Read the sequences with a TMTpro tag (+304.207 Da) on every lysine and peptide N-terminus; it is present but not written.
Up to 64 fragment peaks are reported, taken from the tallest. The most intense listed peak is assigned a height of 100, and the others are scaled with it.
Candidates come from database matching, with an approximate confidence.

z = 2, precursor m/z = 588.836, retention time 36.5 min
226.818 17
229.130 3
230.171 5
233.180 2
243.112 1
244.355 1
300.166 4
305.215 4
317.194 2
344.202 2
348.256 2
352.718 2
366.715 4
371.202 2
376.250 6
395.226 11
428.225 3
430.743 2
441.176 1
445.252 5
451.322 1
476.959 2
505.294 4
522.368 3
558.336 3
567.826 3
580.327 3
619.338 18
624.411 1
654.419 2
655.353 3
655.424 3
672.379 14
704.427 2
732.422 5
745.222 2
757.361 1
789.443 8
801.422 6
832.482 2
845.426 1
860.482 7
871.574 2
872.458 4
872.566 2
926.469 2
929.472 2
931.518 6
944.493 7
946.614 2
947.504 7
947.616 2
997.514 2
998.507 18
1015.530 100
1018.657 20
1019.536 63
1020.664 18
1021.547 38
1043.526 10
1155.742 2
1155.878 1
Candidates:
* AENIGAAAR 99%
Mods: only the fixed ones; Explained intensity: 23%; Bond coverage: 7 of 8; Observed mass: 1175.657 Da
Assignments: b3 at 619.34; y7 at 672.38; b5 at 789.44; b6 at 860.48; y8 at 801.42; b1 at 376.25; b7 at 931.52; y5 at 445.25; b4 at 732.42; b2 at 505.29; intact tag at 305.22; y3-NH3 at 300.17; y6 at 558.34; y5-NH3 at 428.23; y2-NH3 at 229.13; parent-NH3++ at 580.33; y7-NH3 at 655.35; a4 at 704.43; a6 at 832.48; y3 at 317.19; a1 at 348.26; y4-NH3 at 371.20

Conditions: Proteins were digested with trypsin. Acquired on Orbitrap Fusion Lumos.